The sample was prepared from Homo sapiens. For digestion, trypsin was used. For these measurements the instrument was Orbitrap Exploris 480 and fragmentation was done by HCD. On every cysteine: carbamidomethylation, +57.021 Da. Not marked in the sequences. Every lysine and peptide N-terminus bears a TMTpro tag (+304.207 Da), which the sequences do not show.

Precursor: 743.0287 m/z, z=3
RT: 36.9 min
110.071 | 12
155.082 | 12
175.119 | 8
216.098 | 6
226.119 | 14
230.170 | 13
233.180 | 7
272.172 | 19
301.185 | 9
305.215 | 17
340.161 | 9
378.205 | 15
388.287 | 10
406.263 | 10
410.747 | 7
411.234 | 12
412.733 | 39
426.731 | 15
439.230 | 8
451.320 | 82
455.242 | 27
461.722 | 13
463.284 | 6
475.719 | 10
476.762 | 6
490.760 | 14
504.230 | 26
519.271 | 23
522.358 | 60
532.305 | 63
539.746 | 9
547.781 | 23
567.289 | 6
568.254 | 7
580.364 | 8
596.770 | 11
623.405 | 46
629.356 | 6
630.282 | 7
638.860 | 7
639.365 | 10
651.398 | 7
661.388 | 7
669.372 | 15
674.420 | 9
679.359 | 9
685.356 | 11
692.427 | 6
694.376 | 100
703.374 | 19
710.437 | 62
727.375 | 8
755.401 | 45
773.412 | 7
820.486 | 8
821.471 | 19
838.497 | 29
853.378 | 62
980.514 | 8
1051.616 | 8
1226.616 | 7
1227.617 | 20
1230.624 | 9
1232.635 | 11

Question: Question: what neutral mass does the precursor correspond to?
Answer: 2226.064 Da, i.e. (m/z − 1.00728) × 3.

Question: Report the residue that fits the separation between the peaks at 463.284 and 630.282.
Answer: It works out to 166.998, which fits serine (S) with phosphorylation (residue mass 166.998).

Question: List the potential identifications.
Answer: TGS(+79.97)PGS(+79.97)PGAGGVQSTAK
Match confidence: 0.99

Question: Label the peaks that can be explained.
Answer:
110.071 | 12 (?)
155.082 | 12 (int(PG))
175.119 | 8 (?)
216.098 | 6 (int(QS))
226.119 | 14 (int(PGA))
230.170 | 13 (?)
233.180 | 7 (?)
272.172 | 19 (?)
301.185 | 9 (?)
305.215 | 17 (tag ion)
340.161 | 9 (int(PGAGG))
378.205 | 15 (?)
388.287 | 10 (?)
406.263 | 10 (b1)
410.747 | 7 (y5-H2O++)
411.234 | 12 (y5-NH3++)
412.733 | 39 (?)
426.731 | 15 (?)
439.230 | 8 (int(PGAGGV))
451.320 | 82 (y1)
455.242 | 27 (?)
461.722 | 13 (?)
463.284 | 6 (b2)
475.719 | 10 (?)
476.762 | 6 (?)
490.760 | 14 (?)
504.230 | 26 (?)
519.271 | 23 (?)
522.358 | 60 (y2)
532.305 | 63 (b3-H3PO4)
539.746 | 9 (?)
547.781 | 23 (?)
567.289 | 6 (?)
568.254 | 7 (?)
580.364 | 8 (?)
596.770 | 11 (?)
623.405 | 46 (y3)
629.356 | 6 (b4-H3PO4)
630.282 | 7 (b3)
638.860 | 7 (y11++)
639.365 | 10 (y11++ M+1)
651.398 | 7 (?)
661.388 | 7 (?)
669.372 | 15 (?)
674.420 | 9 (?)
679.359 | 9 (?)
685.356 | 11 (?)
692.427 | 6 (y4-H2O)
694.376 | 100 (?)
703.374 | 19 (?)
710.437 | 62 (y4)
727.375 | 8 (?)
755.401 | 45 (?)
773.412 | 7 (?)
820.486 | 8 (y5-H2O)
821.471 | 19 (y5-NH3)
838.497 | 29 (y5)
853.378 | 62 (b6-H3PO4)
980.514 | 8 (?)
1051.616 | 8 (y8)
1226.616 | 7 (?)
1227.617 | 20 (?)
1230.624 | 9 (?)
1232.635 | 11 (?)

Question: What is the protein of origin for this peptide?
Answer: Cytoplasmic dynein 1 light intermediate chain 2 (DYNC1LI2, O43237), residues 441 to 457.

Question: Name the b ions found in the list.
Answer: b1, b2 and b3.

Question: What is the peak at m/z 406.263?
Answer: m/z 406.263 corresponds to b1, i.e. the first residue (T), charge 1+.

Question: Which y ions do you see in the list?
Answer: y1, y2, y3, y4, y5, y8 and y11.